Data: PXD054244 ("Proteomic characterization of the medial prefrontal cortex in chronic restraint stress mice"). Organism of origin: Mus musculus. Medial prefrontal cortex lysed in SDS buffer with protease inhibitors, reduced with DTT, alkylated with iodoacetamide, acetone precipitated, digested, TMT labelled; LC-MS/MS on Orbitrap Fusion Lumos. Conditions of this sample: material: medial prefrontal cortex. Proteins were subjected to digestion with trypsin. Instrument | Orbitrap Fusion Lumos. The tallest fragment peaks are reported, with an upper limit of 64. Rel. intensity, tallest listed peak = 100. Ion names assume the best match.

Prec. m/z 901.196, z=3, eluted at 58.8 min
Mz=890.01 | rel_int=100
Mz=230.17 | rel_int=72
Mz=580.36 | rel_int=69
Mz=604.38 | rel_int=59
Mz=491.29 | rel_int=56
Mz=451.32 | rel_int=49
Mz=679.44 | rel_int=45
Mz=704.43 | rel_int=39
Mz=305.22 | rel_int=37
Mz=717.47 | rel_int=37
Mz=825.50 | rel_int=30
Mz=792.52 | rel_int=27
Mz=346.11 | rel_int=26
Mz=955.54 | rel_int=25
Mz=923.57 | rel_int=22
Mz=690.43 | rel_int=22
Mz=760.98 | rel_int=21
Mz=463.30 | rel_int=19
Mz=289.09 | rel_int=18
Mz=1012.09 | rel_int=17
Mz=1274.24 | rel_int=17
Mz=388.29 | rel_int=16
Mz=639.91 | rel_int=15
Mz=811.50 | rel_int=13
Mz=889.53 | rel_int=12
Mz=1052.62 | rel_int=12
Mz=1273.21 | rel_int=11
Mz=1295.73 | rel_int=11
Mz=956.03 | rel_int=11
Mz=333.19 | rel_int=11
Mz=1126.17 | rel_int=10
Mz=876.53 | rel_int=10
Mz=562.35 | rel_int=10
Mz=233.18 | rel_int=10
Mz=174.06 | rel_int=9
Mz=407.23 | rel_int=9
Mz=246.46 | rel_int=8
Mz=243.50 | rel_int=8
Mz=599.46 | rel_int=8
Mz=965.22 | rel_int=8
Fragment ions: whole tag = 305.22 | y1+ = 451.32 | a1+ = 463.30 | b1+ = 491.29 | y2-H2O+ = 562.35 | y2+ = 580.36 | b2+ = 604.38 | b5++ = 639.91 | y3+ = 679.44 | b6++ = 704.43 | b3+ = 717.47 | b7++ = 760.98 | y4+ = 792.52 | b8++ = 825.50 | b9++ = 890.01 | y5+ = 923.57 | b10++ = 955.54 | b11++ = 1012.09 | y6+ = 1052.62
Interpretation: [+304.2071]-WLIK[+304.2071]EELEEMLVEK[+304.2071], high
Modifications: a TMTpro tag on the N-terminus, a TMTpro tag on K4 and a TMTpro tag on K14; Elemental formula: C106[13C]21H208N20[15N]6O34S; Theoretical neutral mass: 2700.5594 Da; Matched intensity: 68%; Bonds covered: 12 of 13; Order not shown by the fragments: K4-E5